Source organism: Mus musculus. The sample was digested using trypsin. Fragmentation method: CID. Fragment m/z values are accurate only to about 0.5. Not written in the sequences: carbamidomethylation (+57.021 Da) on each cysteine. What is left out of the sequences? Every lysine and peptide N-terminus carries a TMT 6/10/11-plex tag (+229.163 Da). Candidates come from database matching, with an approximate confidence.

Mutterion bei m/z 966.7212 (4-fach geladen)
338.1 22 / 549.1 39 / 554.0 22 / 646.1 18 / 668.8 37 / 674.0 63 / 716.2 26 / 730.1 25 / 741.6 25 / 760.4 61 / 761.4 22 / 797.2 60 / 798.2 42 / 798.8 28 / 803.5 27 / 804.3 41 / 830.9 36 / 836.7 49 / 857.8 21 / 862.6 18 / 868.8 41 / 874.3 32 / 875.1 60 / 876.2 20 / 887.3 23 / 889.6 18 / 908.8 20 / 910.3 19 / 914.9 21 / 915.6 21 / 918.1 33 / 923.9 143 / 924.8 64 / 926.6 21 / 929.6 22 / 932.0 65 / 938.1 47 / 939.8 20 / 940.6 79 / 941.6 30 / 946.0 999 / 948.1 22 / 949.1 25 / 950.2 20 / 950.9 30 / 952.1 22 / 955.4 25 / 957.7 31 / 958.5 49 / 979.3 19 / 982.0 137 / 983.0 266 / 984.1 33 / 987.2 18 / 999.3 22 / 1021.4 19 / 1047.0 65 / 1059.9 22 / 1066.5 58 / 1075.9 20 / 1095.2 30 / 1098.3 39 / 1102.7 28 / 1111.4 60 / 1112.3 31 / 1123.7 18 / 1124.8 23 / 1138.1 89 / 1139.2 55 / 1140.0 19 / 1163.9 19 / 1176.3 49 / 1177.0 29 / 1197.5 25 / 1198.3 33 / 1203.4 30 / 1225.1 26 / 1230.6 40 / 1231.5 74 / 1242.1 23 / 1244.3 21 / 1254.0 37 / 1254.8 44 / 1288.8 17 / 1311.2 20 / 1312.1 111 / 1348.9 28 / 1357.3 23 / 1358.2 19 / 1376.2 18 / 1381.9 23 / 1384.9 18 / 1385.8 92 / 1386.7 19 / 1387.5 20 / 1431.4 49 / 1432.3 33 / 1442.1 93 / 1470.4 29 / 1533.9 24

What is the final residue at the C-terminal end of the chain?
The residue is arginine (R).

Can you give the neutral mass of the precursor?
The neutral mass is 3862.856 Da, from (m/z − 1.00728) × 4.

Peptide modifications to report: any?
The answer is no.

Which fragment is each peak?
[(338.1, "y2+"), (797.2, "y6+"), (929.6, "b7+"), (1312.1, "b21++"), (1442.1, "b23++")]

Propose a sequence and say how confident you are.
LSGGEQQSSDAGLFKEEGDLDFLGQQDTDYR - 99%

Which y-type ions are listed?
y2 and y6.